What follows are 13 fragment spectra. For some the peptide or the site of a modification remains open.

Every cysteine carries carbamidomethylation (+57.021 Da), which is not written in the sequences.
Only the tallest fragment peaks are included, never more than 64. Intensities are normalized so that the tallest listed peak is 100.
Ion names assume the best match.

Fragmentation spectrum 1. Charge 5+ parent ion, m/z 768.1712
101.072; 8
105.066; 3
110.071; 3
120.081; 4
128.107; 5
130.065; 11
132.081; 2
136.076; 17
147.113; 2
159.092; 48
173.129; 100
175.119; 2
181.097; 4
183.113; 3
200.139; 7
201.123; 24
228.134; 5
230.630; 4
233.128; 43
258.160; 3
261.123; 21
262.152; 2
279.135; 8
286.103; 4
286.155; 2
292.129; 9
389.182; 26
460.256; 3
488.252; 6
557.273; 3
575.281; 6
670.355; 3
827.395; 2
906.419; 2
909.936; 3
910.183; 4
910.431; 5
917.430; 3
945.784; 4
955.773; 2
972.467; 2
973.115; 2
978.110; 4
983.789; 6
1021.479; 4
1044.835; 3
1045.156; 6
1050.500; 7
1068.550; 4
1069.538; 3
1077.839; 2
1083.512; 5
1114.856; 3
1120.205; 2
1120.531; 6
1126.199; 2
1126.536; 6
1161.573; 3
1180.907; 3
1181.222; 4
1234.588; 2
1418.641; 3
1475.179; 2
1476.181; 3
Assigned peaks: no assignments
Putative peptide: no peptide assigned

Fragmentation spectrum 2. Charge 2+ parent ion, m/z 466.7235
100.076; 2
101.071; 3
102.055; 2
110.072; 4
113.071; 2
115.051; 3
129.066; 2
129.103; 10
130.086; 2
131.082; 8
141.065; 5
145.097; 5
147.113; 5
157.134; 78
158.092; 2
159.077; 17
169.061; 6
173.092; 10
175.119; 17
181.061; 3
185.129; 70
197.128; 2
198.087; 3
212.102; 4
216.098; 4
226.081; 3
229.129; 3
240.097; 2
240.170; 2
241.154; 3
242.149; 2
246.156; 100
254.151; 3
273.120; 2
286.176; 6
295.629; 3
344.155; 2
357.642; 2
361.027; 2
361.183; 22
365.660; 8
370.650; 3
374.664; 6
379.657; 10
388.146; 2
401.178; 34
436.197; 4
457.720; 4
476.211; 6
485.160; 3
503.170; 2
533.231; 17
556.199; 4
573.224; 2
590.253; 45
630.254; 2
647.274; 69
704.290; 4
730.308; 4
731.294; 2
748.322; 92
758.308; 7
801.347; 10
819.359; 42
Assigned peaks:
m/z 147.113: y1
m/z 647.274: y5
m/z 748.322: y6
m/z 374.664: y6++
m/z 819.359: y7
m/z 185.129: b2
m/z 286.176: b3
m/z 129.103: y1-H2O
m/z 130.086: y1-NH3
m/z 630.254: y5-NH3
m/z 730.308: y6-H2O
m/z 731.294: y6-NH3
m/z 365.660: y6-H2O++
m/z 801.347: y7-H2O
m/z 401.178: y7-H2O++
m/z 157.134: a2
m/z 457.720: p-H2O++
m/z 145.097: int(AT-CO)
m/z 173.092: int(AT)
Putative peptide: IATT[+79.9663]TFAK
Assignment confidence: low, 50%
Other contenders: IATTT[+79.9663]FAK [low, 45%]
Positional isomers that this scan does not fully resolve.

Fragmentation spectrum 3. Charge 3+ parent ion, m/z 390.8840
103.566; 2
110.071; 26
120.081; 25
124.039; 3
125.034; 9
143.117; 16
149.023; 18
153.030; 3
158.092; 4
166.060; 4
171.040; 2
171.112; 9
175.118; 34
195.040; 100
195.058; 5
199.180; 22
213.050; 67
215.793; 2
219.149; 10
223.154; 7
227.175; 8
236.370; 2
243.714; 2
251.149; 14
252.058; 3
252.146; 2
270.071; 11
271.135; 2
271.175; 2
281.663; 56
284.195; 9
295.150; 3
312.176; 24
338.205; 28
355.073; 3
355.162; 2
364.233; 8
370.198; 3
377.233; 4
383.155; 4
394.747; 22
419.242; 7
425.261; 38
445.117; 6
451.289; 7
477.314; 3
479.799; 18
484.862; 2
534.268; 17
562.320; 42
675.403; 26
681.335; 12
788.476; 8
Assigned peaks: no assignments
Putative peptide: no reliable match

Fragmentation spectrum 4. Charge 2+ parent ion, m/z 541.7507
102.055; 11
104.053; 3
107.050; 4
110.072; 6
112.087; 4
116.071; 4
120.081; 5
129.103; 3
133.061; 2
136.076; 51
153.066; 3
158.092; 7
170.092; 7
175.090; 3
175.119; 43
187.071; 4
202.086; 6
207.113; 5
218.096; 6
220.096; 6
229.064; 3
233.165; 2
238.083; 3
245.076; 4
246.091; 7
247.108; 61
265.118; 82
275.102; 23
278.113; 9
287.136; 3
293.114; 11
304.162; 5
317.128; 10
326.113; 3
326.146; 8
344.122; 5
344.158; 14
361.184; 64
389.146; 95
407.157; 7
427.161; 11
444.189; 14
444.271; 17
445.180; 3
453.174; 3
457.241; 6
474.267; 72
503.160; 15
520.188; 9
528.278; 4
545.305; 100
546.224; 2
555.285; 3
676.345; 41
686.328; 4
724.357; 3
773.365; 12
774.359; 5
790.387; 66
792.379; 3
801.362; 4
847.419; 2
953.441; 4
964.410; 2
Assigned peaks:
m/z 175.119: y1
m/z 304.162: y2
m/z 361.184: y3
m/z 474.267: y4
m/z 545.305: y5
m/z 158.092: y1-NH3
m/z 287.136: y2-NH3
m/z 344.158: y3-NH3
m/z 457.241: y4-NH3
m/z 528.278: y5-NH3
m/z 102.055: E immonium
m/z 110.072: H immonium
m/z 112.087: R-NH3 immonium
m/z 136.076: Y immonium
Putative peptide: Y[+79.9663]RHALGER with an M+1 precursor
Assignment confidence: high, 99%

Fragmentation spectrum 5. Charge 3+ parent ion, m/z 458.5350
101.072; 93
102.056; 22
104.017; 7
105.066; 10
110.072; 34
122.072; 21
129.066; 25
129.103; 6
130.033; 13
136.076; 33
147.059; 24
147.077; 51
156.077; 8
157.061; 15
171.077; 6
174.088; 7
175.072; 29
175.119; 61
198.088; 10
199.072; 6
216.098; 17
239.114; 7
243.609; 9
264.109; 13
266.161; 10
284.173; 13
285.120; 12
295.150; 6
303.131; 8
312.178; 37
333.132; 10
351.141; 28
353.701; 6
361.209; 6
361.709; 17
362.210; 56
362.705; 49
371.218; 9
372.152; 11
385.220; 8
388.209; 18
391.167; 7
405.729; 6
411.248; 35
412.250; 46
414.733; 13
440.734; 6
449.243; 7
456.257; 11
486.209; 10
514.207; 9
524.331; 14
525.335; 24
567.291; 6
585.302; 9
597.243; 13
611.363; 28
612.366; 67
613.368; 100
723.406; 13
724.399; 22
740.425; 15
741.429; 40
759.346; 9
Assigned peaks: no assignments
Putative peptide: unknown

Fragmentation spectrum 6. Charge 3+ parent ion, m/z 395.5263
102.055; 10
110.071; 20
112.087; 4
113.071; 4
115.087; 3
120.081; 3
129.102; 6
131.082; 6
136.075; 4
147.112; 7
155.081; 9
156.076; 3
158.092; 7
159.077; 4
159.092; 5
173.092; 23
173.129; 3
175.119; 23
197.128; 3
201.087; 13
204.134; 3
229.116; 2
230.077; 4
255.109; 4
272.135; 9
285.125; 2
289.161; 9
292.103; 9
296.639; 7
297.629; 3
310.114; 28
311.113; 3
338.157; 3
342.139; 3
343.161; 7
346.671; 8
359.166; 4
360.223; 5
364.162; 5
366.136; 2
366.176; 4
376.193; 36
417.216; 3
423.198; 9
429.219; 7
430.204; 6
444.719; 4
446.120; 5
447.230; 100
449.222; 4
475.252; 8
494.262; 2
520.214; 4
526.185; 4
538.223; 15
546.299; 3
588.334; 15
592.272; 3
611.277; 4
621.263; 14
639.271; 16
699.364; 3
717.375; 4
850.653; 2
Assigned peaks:
m/z 175.119: y1
m/z 289.161: y2
m/z 376.193: y3
m/z 475.252: y4
m/z 588.334: y5
m/z 717.375: y6
m/z 158.092: y1-NH3
m/z 272.135: y2-NH3
m/z 359.166: y3-NH3
m/z 699.364: y6-H2O
m/z 592.272: p++
m/z 102.055: E immonium
m/z 112.087: R-NH3 immonium
m/z 159.092: W immonium
Putative peptide: IS[+79.9663]WELVSNR with an M+1 precursor
Assignment confidence: high, 99%

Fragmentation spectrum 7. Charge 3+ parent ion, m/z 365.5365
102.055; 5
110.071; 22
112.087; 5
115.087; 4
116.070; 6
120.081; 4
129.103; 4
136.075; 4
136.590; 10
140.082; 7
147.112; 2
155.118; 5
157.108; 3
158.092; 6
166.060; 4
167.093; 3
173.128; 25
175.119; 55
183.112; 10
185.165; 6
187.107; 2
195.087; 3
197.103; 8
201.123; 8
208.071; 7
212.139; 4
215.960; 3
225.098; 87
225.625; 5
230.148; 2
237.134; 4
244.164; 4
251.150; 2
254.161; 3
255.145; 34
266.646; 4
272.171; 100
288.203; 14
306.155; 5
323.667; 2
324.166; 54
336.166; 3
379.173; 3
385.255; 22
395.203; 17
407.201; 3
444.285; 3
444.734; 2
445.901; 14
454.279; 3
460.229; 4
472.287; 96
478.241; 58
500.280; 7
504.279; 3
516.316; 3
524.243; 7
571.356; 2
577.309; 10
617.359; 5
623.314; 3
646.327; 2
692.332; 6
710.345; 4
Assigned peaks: no assignments
Putative peptide: no confident match

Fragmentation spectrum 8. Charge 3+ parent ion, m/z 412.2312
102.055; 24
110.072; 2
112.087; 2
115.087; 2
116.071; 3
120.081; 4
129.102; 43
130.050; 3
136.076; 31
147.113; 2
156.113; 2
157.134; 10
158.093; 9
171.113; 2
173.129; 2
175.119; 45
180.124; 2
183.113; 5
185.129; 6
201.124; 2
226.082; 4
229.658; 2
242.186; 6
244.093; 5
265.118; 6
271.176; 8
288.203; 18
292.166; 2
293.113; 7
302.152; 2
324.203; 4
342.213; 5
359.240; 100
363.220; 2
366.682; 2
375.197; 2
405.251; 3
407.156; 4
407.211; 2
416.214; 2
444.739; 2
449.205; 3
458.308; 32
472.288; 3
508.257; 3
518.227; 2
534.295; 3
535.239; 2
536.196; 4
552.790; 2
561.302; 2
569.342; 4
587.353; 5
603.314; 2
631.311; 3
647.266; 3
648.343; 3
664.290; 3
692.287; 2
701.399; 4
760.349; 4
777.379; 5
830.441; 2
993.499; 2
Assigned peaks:
m/z 175.119: y1
m/z 288.203: y2
m/z 359.240: y3
m/z 180.124: y3++
m/z 458.308: y4
m/z 229.658: y4++
m/z 587.353: y5
m/z 171.113: b2
m/z 158.093: y1-NH3
m/z 271.176: y2-NH3
m/z 342.213: y3-NH3
m/z 157.134: int(AL-CO)
m/z 185.129: int(AL)
m/z 112.087: R-NH3 immonium
Putative peptide: LGKT[+79.9663]PAQ[+0.9840]VALR
Assignment confidence: low, 50%
Other contenders: LGKT[+79.9663]PAQVALR with an M+1 precursor [low, 40%]
The 1 Da shift has two readings: isotope or deamidation.

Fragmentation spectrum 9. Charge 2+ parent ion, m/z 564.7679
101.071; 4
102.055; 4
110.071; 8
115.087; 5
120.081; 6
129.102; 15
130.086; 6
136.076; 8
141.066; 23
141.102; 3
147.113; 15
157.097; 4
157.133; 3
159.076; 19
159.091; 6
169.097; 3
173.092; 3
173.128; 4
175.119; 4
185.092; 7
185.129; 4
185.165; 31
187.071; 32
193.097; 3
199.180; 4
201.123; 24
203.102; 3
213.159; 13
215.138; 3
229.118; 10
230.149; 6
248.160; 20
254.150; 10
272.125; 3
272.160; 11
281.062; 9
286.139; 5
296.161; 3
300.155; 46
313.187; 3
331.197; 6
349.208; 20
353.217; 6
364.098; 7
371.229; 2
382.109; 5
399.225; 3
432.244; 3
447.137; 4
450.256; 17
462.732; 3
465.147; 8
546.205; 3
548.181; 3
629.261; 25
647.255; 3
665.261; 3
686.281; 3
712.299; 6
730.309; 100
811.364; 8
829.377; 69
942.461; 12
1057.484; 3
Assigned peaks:
m/z 147.113: y1
m/z 629.261: y5
m/z 730.309: y6
m/z 829.377: y7
m/z 185.129: b2
m/z 300.155: b3
m/z 399.225: b4
m/z 129.102: y1-H2O
m/z 130.086: y1-NH3
m/z 201.123: y2-NH3
m/z 712.299: y6-H2O
m/z 811.364: y7-H2O
m/z 157.133: a2
m/z 272.160: a3
m/z 371.229: a4
m/z 159.076: int(AD-CO)
m/z 173.092: int(TA)
m/z 187.071: int(AD)
m/z 286.139: int(ADV)
m/z 102.055: E immonium
Putative peptide: LADVTET[+79.9663]TAK
Assignment confidence: medium, 70%
Other contenders: LADVTETT[+79.9663]AK [very low, 25%]
Positional isomers that this scan does not fully resolve.

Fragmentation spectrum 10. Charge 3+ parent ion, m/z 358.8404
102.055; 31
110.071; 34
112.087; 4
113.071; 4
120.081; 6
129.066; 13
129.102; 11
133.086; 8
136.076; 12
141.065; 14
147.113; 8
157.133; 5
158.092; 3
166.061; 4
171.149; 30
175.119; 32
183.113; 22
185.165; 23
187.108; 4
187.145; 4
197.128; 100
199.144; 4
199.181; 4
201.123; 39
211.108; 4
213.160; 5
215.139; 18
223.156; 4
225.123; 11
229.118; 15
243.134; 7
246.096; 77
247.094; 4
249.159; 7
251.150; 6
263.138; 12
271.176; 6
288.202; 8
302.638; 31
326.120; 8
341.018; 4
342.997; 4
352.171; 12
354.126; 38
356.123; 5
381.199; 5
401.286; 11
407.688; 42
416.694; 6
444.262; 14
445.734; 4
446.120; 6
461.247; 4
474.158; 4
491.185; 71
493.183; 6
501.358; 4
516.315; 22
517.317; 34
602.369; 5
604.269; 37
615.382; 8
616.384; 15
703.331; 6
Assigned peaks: no assignments
Putative peptide: no reliable match

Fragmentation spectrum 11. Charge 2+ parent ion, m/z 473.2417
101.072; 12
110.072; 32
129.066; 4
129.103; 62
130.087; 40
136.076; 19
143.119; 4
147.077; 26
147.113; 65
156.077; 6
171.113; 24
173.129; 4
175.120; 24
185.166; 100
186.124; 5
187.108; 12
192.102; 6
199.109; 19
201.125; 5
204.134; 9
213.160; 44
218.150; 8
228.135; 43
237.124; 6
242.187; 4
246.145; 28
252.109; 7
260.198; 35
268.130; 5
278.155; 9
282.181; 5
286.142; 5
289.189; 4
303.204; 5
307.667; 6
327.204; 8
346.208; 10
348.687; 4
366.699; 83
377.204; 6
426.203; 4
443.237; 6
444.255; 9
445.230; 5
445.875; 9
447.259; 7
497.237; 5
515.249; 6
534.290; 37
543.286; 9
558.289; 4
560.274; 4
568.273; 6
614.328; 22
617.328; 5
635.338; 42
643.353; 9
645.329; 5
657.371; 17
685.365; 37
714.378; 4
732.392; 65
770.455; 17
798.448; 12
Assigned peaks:
m/z 147.113: y1
m/z 260.198: y2
m/z 228.135: b2
m/z 129.103: y1-H2O
m/z 130.087: y1-NH3
m/z 242.187: y2-H2O
m/z 101.072: a1
m/z 136.076: Y immonium
Putative peptide: QVY[+79.9663]VNIK with an M+2 precursor
Assignment confidence: fairly high, 85%
Other contenders: QVY[+79.9663]VN[+0.9840]IK with an M+1 precursor [very low, 10%]
The 1 Da shift has two readings: isotope or deamidation.

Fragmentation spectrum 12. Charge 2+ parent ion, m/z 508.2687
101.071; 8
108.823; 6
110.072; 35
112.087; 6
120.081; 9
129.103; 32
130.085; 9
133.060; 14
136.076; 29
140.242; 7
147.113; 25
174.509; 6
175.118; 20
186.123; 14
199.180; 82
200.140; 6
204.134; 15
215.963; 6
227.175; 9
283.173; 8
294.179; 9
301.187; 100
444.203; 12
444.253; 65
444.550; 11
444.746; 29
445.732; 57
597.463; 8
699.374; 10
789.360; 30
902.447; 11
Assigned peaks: no assignments
Putative peptide: unidentified

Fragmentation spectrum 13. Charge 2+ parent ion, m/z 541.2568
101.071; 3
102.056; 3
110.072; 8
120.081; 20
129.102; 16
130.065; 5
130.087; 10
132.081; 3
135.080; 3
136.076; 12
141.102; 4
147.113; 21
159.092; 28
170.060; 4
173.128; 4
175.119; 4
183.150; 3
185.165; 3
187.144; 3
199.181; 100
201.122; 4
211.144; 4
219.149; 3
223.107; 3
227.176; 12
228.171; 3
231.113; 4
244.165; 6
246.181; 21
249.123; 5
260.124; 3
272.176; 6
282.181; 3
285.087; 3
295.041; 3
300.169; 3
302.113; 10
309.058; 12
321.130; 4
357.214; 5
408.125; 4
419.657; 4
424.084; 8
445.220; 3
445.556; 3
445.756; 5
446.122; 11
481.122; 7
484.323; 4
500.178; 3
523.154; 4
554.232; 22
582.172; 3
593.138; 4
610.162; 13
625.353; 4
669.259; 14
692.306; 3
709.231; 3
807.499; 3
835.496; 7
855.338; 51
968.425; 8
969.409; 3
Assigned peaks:
m/z 147.113: y1
m/z 244.165: y2
m/z 855.338: y7
m/z 968.425: y8
m/z 227.176: b2
m/z 129.102: y1-H2O
m/z 130.087: y1-NH3
m/z 419.657: y7-NH3++
m/z 199.181: a2
m/z 102.056: E immonium
Putative peptide: LLDS[+79.9663]ESLPK
Assignment confidence: low, 60%
Other contenders: LLDSES[+79.9663]LPK [very low, 35%]
Positional isomers that this scan does not fully resolve.

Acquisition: Organism of origin: Oryza sativa. The study asks how the rice NAC transcription factor ONAC023 is moved into the nucleus under drought and heat stress. Anti-FLAG immunoprecipitation followed by mass spectrometry was done on seedlings of a line overexpressing FLAG-tagged ONAC023 and on wild-type seedlings, after drought or heat stress, in two repeats, to find interacting proteins. Run on LTQ Orbitrap Velos.